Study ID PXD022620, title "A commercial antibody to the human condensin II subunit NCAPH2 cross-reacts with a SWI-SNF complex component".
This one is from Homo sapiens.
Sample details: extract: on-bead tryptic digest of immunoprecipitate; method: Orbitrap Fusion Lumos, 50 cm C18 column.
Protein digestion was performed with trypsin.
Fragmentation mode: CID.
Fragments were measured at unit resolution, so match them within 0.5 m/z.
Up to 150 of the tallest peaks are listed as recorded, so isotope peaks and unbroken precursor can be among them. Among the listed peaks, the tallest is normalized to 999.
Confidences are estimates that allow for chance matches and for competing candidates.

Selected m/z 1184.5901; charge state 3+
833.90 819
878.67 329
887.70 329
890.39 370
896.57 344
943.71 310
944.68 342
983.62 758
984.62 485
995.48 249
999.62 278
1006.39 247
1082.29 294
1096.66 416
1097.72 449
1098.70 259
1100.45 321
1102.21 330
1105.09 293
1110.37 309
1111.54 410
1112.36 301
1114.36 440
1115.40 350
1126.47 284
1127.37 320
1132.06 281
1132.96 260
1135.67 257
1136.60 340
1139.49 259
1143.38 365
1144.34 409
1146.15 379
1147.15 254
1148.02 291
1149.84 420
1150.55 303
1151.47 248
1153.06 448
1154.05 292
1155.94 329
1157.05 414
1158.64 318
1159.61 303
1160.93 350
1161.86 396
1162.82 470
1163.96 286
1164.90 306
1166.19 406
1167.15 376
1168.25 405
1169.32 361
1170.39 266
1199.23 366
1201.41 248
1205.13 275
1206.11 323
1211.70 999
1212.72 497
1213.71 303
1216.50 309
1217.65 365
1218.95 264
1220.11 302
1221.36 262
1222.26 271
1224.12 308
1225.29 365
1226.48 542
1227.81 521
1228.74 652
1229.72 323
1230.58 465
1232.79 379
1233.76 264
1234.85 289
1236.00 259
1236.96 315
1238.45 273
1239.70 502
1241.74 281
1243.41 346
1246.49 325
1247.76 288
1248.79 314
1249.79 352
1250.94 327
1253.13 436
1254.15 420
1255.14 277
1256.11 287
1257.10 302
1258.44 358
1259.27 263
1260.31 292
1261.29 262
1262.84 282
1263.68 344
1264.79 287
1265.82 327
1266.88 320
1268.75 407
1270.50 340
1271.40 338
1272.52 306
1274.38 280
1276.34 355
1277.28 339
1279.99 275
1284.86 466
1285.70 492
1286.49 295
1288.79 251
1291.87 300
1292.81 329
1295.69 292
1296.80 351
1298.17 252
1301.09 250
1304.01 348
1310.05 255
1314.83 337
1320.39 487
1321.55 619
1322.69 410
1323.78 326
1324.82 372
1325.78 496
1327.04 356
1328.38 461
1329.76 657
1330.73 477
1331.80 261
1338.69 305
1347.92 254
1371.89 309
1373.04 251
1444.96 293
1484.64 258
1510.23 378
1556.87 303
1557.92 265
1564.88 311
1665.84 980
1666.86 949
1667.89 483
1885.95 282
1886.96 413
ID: ILNDVQDR[Deamidated]FEVNISELPDEIDISSYIEQTR
Estimated probability: 55%
Alternative assignments: ILN[Deamidated]DVQDRFEVNISELPDEIDISSYIEQTR [10%]; ILNDVQDRFEVNISELPDEIDISSYIEQTR with an M+1 precursor [5%]; ILNDVQDRFEVN[Deamidated]ISELPDEIDISSYIEQTR [5%]
Labelled peaks (top candidate): y7 (896.57), y8 (983.62), y9 (1096.66), y10 (1211.70), y11 (1324.82), y14 (1665.84), y19 2+ (1111.54), b15 2+ (887.70), b16 (1886.96), b21 2+ (1228.74), b26 2+ (1510.23), b12 or b25-H2O 2+ (1444.96), y8 isotope (984.62), y10 isotope (1212.72), y14 isotope (1666.86)